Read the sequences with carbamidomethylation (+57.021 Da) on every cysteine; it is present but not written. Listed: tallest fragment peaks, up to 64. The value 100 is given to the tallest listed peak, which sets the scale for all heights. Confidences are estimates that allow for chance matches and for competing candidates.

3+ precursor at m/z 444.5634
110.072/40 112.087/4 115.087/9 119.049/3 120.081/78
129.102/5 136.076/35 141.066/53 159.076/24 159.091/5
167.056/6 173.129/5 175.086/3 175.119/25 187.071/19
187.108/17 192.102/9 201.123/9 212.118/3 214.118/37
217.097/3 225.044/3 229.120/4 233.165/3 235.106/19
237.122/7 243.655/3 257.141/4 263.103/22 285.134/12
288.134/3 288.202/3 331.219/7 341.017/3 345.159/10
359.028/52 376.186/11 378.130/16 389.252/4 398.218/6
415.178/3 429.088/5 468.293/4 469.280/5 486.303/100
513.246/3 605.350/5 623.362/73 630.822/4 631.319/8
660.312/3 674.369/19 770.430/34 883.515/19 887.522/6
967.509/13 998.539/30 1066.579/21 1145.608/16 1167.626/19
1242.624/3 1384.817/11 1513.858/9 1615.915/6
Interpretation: ADFDLFHPTLR 99%
PTMs: none
Calculated monoisotopic mass: 1330.6670 Da
Precursor mass error: +1.0 ppm
Neutral mass: 1330.668 Da
Matched peaks: 110.072 imm(H) | 112.087 imm(R-NH3) | 120.081 imm(F) | 159.076 a(2) | 175.119 y(1) | 187.071 b(2) | 201.123 internal-DL-CO | 229.120 internal-DL | 235.106 internal-DF-CO | 243.655 y(4)++ | 257.141 internal-FH-CO | 263.103 internal-DF | 285.134 internal-FH | 288.202 y(2) | 376.186 internal-FDL | 378.130 internal-DFD | 389.252 y(3) | 398.218 internal-LFH | 468.293 y(4)-H2O | 469.280 y(4)-NH3 | 486.303 y(4) | 513.246 internal-DLFH | 605.350 y(5)-H2O | 623.362 y(5) | 630.822 y(10)++ | 770.430 y(6) | 883.515 y(7) | 998.539 y(8) | 1145.608 y(9) | 1242.624 y(10)-H2O

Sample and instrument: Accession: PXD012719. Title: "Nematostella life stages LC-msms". The sample under study is from Nematostella vectensis. Proteins were cut into peptides with trypsin. The mass spectrometer used for acquisition was Q Exactive. Fragment peaks have been charge-reduced to 1+ wherever their charge could be determined.